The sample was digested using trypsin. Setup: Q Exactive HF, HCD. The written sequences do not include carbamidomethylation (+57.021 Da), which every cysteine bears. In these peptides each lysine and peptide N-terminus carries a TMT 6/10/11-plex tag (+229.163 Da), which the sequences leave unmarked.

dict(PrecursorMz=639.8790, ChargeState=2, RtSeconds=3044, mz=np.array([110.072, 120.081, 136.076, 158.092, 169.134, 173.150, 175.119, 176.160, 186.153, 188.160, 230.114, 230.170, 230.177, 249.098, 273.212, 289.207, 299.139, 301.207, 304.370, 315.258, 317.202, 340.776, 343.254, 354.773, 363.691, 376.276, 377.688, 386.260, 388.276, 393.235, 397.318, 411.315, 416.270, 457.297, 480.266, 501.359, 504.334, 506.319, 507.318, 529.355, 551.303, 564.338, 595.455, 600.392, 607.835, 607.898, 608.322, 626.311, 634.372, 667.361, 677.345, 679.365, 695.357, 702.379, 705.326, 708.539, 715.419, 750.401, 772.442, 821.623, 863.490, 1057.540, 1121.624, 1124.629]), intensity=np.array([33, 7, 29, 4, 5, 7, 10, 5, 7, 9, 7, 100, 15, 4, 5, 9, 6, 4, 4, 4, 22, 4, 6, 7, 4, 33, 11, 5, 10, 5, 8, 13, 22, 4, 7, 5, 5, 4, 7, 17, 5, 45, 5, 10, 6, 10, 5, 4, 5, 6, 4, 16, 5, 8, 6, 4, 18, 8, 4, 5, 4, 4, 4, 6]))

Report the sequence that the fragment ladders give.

The precursor ion at m/z 639.8790 carries charge 2+, so its neutral mass is 1277.743 Da.

In the y series, reading runs from the C-terminus and begins at water plus a proton (19.018):
y1 376.276: +357.258 = K(+229.16)
y2 507.318: +131.042 = M
y3 564.338: +57.020 = G
y4 679.365: +115.027 = possibly D
y5 750.401: +71.036 = A
y6 863.490: +113.089 = L/I
Delta mass, final y ion to intact peptide (MH+): 415.26 = a gap (could be W, or S + V, after taking off the terminal +229.16, in either order)

The b-ion series, read from the N-terminus, with a start of 1.007 (one proton):
b1 317.202: +316.195 = S with the terminal +229.16
b2 416.270: +99.068 = V
b3 529.355: +113.085 = L/I
b4 600.392: +71.037 = A
b5 715.419: +115.027 = possibly D
b6 772.442: +57.023 = G
The whole peptide (MH+ - H2O) lies 488.30 above the last b ion, matching a gap (could be K(+229.16) + M, in either order)

That gives SVLA<gap 115.027>GMK; these steps do not settle the rest. L is written for L/I.

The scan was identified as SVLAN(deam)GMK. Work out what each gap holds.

- N(deam): calculated 115.027, observed 115.027
Total: 1277.742 Da calculated, 1277.743 Da from the precursor.

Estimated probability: 99%
Fragment matches: 230.170: intact tag, 289.207: a1, 317.202: b1, 376.276: y1, 388.276: a2, 416.270: b2, 501.359: a3, 507.318: y2, 529.355: b3, 564.338: y3, 600.392: b4, 679.365: y4, 715.419: b5, 750.401: y5, 772.442: b6, 863.490: y6